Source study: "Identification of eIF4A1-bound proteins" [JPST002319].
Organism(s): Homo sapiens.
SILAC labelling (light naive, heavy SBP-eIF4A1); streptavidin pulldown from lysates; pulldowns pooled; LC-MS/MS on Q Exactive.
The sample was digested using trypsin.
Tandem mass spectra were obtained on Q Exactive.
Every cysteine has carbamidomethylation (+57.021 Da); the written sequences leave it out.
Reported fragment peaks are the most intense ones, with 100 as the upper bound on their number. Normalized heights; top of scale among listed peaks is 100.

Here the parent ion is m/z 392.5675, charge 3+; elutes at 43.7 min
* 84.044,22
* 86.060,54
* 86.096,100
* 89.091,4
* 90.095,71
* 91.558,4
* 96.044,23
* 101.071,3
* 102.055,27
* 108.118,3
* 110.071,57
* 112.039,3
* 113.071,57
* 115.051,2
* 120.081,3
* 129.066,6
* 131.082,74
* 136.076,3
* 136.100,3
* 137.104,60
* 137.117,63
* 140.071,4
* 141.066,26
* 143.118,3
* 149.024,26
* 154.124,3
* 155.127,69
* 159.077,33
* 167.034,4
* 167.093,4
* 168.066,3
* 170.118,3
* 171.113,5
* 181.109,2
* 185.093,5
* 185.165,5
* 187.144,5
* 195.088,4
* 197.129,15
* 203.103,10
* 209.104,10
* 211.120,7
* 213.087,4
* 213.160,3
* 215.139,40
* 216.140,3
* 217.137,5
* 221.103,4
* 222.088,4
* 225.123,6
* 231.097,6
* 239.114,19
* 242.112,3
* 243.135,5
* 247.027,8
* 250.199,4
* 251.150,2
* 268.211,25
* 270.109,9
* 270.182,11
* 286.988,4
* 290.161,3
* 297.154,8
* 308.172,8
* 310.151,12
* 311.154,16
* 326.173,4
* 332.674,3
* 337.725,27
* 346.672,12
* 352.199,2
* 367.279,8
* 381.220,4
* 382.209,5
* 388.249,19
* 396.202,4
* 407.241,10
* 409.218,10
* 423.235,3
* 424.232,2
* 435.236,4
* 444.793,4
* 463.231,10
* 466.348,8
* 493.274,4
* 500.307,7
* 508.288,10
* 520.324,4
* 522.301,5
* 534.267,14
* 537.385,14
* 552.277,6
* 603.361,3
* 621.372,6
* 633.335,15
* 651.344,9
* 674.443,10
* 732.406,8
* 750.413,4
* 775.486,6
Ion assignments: y1 +K[+8.0142] = 155.127, y2 +I = 268.211, y3 +V = 367.279, y4 +V = 466.348, y5 +A = 537.385, y6 +H = 674.443, y6^2+ = 337.725, y7 +T = 775.486, y7^2+ = 388.249, y8^2+ +I = 444.793, b2 +GT = 159.077, y1-H2O = 137.117, y2-H2O = 250.199, y9-H2O^2+ = 500.307, b2-H2O = 141.066, b3-H2O = 270.109, b6-H2O^2+ = 311.154, b7-H2O^2+ = 346.672, b8-H2O^2+ = 396.202, a2 = 131.082, internal-AVV = 270.182, internal-HAV = 308.172, internal-THA = 310.151, internal-ITH = 352.199, internal-HAVV = 407.241, internal-THAV = 409.218, internal-ITHA = 423.235, Imm-E-H2O = 84.044, Imm-L/I = 86.096, Imm-E = 102.055, Imm-H = 110.071
Sequence: GTEITHAVVIK[+8.0142]
Estimated probability: 99%
Molecular formula: C46[13C]6H90N12[15N]2O16; Calculated monoisotopic mass: 1174.6801 Da; Explained intensity: 51%